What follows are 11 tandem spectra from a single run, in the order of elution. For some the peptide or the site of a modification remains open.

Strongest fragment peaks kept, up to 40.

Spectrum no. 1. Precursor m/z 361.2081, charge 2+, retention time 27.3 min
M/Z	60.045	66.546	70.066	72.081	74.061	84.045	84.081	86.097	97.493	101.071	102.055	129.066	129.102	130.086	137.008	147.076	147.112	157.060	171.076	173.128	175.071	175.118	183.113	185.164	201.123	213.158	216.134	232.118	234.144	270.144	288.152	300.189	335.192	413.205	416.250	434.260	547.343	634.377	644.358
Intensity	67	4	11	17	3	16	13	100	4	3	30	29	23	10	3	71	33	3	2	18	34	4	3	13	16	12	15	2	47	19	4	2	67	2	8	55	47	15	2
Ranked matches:
1. SSLVTSK - fairly confident, 95%
Neutral mass: 720.402 Da
Marked peaks: 60.045 is a1, 72.081 is immonium V, 74.061 is immonium T, 84.081 is immonium K-NH3, 86.097 is immonium L/I, 129.102 is y1-H2O, 130.086 is y1-NH3, 147.076 is a2, 147.112 is y1, 157.060 is b2-H2O, 173.128 is int(SL-CO), 175.071 is b2, 183.113 is int(SL-H2O), 185.164 is int(LV-CO), 201.123 is int(SL), 213.158 is int(LV), 216.134 is y2-H2O, 234.144 is y2, 270.144 is b3-H2O, 288.152 is b3, 300.189 is int(SLV), 335.192 is y3, 416.250 is y4-H2O, 434.260 is y4, 547.343 is y5, 634.377 is y6

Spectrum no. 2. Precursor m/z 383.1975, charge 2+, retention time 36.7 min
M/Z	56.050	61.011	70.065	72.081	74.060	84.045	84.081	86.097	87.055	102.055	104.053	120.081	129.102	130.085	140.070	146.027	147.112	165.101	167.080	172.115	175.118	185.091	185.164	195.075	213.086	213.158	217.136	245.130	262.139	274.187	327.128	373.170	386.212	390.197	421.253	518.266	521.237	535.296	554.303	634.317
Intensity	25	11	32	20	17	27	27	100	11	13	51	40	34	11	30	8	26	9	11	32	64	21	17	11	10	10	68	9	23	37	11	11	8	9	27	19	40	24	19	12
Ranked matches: unknown
Neutral mass: 764.380 Da

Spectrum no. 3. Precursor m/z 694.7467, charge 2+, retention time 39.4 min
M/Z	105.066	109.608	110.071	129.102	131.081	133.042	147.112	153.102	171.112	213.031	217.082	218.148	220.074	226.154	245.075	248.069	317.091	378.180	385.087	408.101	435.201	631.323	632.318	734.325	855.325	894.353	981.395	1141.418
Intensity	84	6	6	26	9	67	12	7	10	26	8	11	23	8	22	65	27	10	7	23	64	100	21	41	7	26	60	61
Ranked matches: not identified
Neutral mass: 1387.479 Da

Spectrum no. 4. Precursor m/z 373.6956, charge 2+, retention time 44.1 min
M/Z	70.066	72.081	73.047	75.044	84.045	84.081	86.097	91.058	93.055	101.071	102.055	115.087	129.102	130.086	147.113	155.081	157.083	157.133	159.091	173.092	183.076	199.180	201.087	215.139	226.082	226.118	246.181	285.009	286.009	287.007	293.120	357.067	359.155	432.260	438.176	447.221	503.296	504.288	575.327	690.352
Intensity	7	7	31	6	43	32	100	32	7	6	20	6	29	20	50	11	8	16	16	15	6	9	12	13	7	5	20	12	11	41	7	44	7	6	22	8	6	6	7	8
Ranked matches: none found
Neutral mass: 745.377 Da

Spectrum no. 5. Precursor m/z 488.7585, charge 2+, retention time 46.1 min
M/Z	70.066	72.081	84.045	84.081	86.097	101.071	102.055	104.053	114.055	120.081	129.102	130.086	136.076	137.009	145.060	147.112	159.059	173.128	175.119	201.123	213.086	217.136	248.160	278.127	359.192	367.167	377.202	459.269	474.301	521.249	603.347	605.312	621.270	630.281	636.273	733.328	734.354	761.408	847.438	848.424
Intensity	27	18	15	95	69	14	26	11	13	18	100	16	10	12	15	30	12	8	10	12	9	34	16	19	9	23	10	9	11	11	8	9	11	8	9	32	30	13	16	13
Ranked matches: none found
Neutral mass: 975.502 Da

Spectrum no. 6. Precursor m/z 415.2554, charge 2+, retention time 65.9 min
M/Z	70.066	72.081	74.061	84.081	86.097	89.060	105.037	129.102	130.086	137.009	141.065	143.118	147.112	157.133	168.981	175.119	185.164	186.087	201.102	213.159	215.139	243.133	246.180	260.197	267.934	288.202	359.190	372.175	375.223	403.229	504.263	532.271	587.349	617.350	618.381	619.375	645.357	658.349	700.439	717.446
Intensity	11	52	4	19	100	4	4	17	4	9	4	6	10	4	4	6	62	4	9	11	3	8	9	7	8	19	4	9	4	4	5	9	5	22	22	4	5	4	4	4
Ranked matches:
1. VILEEVK - fairly confident, 85%
Neutral mass: 828.496 Da
Marked peaks: 72.081 is immonium V, 84.081 is immonium K-NH3, 86.097 is immonium L/I, 129.102 is y1-H2O, 130.086 is y1-NH3, 147.112 is y1, 185.164 is a2, 213.159 is b2, 215.139 is int(LE-CO), 243.133 is int(LE), 246.180 is y2, 372.175 is int(LEE), 375.223 is y3, 504.263 is y4, 617.350 is y5

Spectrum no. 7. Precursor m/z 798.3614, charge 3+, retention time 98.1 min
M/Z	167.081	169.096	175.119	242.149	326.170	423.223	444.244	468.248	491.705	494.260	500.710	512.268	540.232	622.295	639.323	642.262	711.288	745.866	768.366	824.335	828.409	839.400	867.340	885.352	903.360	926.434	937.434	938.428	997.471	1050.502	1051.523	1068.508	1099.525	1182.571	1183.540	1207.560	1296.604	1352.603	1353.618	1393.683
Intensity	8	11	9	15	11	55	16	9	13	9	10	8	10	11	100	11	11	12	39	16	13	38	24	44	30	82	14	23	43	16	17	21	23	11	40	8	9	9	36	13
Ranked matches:
1. TAAC[Carbamidomethyl]HTSSSPPIDAASAEPYGFR - fairly confident, 90%
Neutral mass: 2392.062 Da
Marked peaks: 175.119 is y1, 326.170 is int(PID), 423.223 is int(PPID), 491.705 is b10-H2O++, 494.260 is int(PPIDA), 500.710 is b10++, 540.232 is b11-H2O++, 622.295 is y5-NH3, 639.323 is y5, 642.262 is b6, 711.288 is b7-H2O, 745.866 is y14++, 768.366 is y6, 839.400 is y7, 885.352 is b9-H2O, 903.360 is b9, 926.434 is y8, 997.471 is y9, 1050.502 is y10-H2O, 1068.508 is y10, 1183.540 is y11, 1393.683 is y13

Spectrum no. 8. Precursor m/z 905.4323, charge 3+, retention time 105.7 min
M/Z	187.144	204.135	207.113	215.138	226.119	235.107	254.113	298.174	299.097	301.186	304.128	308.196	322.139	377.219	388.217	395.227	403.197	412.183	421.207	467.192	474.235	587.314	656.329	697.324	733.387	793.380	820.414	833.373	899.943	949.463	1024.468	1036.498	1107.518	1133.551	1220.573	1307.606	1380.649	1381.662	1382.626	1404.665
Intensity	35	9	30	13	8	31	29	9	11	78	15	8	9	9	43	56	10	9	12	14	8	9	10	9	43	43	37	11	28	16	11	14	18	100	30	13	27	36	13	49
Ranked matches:
1. AYSYVASSSPPLSPSSPSESPTFSPGK - confident, 98%
Neutral mass: 2713.275 Da
Marked peaks: 204.135 is y2, 207.113 is a2, 235.107 is b2, 298.174 is int(PLS), 301.186 is y3, 304.128 is b3-H2O, 308.196 is int(PPL), 322.139 is b3, 388.217 is y4, 395.227 is int(SPPL), 421.207 is int(SYVA), 467.192 is b4-H2O, 733.387 is y7, 820.414 is y8, 899.943 is y18++, 949.463 is y9, 1036.498 is y10, 1133.551 is y11, 1220.573 is y12, 1307.606 is y13, 1404.665 is y14

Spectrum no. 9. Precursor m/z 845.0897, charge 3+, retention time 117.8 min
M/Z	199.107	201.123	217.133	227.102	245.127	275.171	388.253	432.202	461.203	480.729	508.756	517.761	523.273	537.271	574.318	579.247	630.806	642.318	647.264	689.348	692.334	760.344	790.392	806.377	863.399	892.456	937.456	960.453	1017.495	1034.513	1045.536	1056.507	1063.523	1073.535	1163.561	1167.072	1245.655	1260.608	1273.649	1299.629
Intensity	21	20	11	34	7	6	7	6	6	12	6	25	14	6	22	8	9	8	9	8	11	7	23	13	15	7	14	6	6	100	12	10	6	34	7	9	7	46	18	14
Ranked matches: unknown
Neutral mass: 2532.247 Da

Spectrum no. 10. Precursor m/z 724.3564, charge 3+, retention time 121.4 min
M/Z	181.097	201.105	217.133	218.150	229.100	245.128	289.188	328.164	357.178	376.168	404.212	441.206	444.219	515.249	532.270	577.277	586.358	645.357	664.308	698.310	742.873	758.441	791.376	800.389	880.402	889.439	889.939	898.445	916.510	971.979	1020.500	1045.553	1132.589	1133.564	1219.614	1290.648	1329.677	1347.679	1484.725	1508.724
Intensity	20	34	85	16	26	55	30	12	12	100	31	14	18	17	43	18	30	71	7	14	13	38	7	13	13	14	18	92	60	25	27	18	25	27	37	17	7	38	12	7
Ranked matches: unidentified
Neutral mass: 2170.047 Da
A peptide near this m/z would explain some peaks: MPFPVNHGASSEGTLLQDAAK (3+, m/z 724.02): 218.150 is y2, 229.100 is b2, 289.188 is y3, 376.168 is b3, 404.212 is y4, 532.270 is y5, 645.357 is y6, 758.441 is y7, 916.510 is y9, 1045.553 is y10, 1132.589 is y11, 1219.614 is y12, 1290.648 is y13, 1347.679 is y14, 1484.725 is y15

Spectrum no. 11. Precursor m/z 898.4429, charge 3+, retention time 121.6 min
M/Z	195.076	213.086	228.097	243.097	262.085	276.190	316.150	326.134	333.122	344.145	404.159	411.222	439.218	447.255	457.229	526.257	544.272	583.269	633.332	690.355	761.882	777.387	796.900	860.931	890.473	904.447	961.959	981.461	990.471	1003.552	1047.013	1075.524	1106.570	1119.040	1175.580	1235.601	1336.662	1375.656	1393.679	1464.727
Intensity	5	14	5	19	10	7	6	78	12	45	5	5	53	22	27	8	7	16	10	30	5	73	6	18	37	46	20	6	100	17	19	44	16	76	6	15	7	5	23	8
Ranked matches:
1. [Acetyl]-AETLSGLGDSGAAGAAALSSASSETGTRR - fairly confident, 90%
Neutral mass: 2692.307 Da
Marked peaks: 243.097 is b2, 316.150 is a3, 326.134 is b3-H2O, 344.145 is b3, 439.218 is b4-H2O, 457.229 is b4, 526.257 is y10++, 583.269 is b6-H2O, 796.900 is y17++, 860.931 is y19++, 904.447 is y20++, 961.959 is y21++, 981.461 is y22-H2O++, 990.471 is y22++, 1047.013 is y23++, 1075.524 is y24++, 1119.040 is y25++, 1175.580 is y26++, 1464.727 is y15

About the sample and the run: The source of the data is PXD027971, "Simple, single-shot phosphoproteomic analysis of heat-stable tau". The study's record names Macaca mulatta and Rattus norvegicus. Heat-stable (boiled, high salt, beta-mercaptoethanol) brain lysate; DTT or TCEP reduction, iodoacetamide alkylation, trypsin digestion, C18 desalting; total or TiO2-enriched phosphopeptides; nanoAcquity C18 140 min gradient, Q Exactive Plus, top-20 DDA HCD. Recorded for this sample: material: dorsolateral prefrontal cortex; time: 19.5 years of age; age group: aged, low tau phosphorylation; extract: heat-stable fraction, total lysate (unenriched). The proteins underwent trypsin digestion.